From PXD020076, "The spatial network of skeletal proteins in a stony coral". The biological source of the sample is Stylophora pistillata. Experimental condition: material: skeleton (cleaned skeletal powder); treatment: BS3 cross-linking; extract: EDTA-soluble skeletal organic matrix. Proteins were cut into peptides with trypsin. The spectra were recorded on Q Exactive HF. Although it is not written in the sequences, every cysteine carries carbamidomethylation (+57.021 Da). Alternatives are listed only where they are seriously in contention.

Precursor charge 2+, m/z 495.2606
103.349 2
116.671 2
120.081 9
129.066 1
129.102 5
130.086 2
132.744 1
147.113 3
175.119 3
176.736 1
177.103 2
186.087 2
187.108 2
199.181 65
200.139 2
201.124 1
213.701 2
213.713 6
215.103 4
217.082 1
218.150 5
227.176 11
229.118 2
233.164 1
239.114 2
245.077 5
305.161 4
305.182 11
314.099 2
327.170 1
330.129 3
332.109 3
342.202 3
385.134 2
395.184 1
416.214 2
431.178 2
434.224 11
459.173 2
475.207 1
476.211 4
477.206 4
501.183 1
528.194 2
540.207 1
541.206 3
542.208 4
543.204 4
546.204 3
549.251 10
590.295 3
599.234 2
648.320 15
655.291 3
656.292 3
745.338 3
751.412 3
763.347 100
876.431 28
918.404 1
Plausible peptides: {"IIDVDESAK": "99%"}
PTMs: none | Calculated mass: 988.5077 Da | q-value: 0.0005 | Source protein: Alpha carbonic anhydrase 16 (CA16, A0A1B0Y5I0) | Residues: 185-193 | Organism: Stylophora pistillata | Precursor neutral mass: 988.507 Da | Residues the ladder does not order: none
Peaks accounted for: 147.113: y1, 218.150: y2, 305.182: y3, 434.224: y4, 549.251: y5, 648.320: y6, 763.347: y7, 876.431: y8, 227.176: b2, 342.202: b3, 129.102: y1-18, 130.086: y1-17, 200.139: y2-18, 201.124: y2-17, 416.214: y4-18, 745.338: y7-18, 199.181: a2, 187.108: int(DV-28), 215.103: int(DV), 217.082: int(ES), 229.118: int(ID), 245.077: int(DE), 314.099: int(DES-18), 330.129: int(DVD), 332.109: int(DES), 431.178: int(VDES), 459.173: int(DVDE)